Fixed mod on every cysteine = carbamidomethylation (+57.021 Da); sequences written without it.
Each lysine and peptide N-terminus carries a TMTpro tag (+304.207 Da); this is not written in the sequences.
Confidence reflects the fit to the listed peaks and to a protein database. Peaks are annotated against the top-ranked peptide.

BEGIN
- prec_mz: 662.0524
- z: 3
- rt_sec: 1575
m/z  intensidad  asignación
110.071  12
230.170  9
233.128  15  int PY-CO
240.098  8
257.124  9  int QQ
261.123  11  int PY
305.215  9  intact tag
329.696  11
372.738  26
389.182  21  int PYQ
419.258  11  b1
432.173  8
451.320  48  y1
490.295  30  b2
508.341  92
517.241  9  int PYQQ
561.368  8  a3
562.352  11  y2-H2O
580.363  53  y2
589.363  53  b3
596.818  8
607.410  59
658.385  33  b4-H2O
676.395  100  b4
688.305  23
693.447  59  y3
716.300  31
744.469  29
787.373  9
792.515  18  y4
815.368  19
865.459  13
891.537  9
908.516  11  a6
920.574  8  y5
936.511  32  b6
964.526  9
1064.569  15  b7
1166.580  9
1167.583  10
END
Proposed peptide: NAVSPYQQVIEK
Estimated confidence: 99%
PTMs: only the fixed ones
Molecular formula: C77[13C]14H148N18[15N]4O26
Calculated monoisotopic mass: 1983.1286 Da
Error: +3.4 ppm
Cleavages seen: 10 of 11
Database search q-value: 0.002
Protein match: Eukaryotic translation initiation factor 3 subunit E (Eif3e, P60229)
Position in protein: 396-407
Precursor neutral mass: 1983.135 Da
Residues the ladder does not order: P5-Y6

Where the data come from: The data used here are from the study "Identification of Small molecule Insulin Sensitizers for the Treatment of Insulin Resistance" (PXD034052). Taxon: Mus musculus. The sample: multiplex: pooled TMTpro-16plex channels of mixed experimental conditions. Protease: trypsin. Recorded with HCD fragmentation (instrument: Orbitrap Eclipse).